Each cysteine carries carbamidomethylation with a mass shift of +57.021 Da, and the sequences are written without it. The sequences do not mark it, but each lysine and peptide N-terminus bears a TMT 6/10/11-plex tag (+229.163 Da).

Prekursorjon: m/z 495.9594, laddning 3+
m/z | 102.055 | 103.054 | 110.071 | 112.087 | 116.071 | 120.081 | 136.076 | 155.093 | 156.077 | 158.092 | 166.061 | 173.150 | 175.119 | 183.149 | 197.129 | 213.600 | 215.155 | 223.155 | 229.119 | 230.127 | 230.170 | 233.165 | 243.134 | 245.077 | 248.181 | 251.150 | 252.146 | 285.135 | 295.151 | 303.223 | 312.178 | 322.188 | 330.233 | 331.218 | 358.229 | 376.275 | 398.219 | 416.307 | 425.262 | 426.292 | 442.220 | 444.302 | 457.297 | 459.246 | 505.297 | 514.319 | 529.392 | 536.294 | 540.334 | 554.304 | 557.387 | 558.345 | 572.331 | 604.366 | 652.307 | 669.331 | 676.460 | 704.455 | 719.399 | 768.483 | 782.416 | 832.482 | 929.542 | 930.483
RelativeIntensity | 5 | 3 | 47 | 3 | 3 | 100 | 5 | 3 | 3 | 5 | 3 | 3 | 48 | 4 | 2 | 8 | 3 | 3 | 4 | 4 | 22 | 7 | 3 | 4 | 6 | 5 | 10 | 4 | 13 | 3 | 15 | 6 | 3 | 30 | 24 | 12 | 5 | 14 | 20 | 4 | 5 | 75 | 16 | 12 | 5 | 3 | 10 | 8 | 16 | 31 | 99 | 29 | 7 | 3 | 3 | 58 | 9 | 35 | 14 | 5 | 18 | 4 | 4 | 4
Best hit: TILFIDEIHR
Assignment confidence: confident
Modified residues: only the fixed ones | Mass error: +0.6 ppm | Share of listed intensity explained: 74% | Cleavages seen: 9 of 9 | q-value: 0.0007 | Order not fixed by the main ion series: none
Explained peaks:
Imm-F: 120.081
b3: 557.387
b2: 444.302
y5: 669.331
y1: 175.119
Imm-H: 110.071
b4: 704.455
y4: 554.304
b1: 331.218
intact tag: 230.170
y3: 425.262
y6: 782.416
y2: 312.178
a2: 416.307
y2-NH3: 295.151
a3: 529.392
a4: 676.460
y4-H2O: 536.294
internal IH: 251.150
y1-NH3: 158.092
Imm-E: 102.055
b2-H2O: 426.292
internal DE: 245.077
internal ID: 229.119
y5-NH3: 652.307
a1: 303.223
Imm-R-NH3: 112.087
internal EI: 243.134
internal IH-CO: 223.155

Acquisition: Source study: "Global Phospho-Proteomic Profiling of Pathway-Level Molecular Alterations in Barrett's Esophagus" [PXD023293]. Sampled organism(s): Homo sapiens. Protease: trypsin. Instrument = Q Exactive HF-X. The software merged each recognised isotope cluster into one peak at charge 1.